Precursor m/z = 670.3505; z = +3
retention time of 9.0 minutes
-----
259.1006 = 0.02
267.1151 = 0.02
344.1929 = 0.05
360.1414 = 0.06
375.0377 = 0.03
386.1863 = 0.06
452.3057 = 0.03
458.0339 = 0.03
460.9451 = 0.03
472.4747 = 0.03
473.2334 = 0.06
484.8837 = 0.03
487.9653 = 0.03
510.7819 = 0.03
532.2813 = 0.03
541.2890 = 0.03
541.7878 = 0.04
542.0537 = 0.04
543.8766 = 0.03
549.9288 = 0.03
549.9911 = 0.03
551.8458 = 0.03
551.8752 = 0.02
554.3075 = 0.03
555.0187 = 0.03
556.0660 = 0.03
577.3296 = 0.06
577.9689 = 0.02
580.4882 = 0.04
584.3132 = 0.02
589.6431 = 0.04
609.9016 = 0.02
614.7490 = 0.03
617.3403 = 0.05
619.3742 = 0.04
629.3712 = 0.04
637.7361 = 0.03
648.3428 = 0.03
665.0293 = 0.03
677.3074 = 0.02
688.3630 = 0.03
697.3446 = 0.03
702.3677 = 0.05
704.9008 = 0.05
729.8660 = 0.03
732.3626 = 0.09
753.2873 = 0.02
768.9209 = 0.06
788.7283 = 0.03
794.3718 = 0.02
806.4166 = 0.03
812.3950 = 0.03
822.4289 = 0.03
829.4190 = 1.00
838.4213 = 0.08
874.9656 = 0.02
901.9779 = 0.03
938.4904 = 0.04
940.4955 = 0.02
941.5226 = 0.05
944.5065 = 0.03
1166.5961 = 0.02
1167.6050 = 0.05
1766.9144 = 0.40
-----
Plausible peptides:
  EITEELKTHVPDTINNR, 99%
Elemental formula: C85H141N25O31
Precursor mass error: +3.5 ppm
Share of listed intensity explained: 58%
Bond coverage: 9 of 16
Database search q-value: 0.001
From protein: EF-hand calcium-binding domain-containing protein 5 (Efcab5, A0JP43)
Location: 52-68
Order not shown by the fragments: T3-E4, E5-K7, T13-R17
Labelled peaks: internal-TEE (360.1414), y3-NH3 (386.1863), b4 (473.2334), b9-H2O²⁺ (532.2813), b9²⁺ (541.2890), b9²⁺ isotope (541.7878), y15³⁺ (589.6431), y5 (617.3403), b6-H2O (697.3446), y6 (732.3626), y13²⁺ (768.9209), y7-NH3 (812.3950), y7 (829.4190), y15-H2O²⁺ (874.9656), y16²⁺ (940.4955), b8 (944.5065), y10 (1166.5961), y15 (1766.9144)

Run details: Organism of origin: Mus musculus. Experimental condition: method: nanoLC-MS/MS, timsTOF Pro. Proteolysis: trypsin.